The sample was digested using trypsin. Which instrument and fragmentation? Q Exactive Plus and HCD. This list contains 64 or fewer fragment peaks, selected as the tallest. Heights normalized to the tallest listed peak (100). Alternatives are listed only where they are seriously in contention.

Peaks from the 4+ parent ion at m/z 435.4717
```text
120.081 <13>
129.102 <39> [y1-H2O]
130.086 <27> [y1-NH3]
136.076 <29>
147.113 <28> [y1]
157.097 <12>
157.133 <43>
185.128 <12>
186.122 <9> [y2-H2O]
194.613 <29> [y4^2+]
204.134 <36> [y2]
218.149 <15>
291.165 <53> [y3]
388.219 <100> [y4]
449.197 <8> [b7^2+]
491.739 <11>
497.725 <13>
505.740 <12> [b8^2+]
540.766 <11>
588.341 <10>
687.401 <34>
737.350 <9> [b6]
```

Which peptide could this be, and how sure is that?
1. VEKHENC[Carbamidomethyl]LPMIPSGK (99%)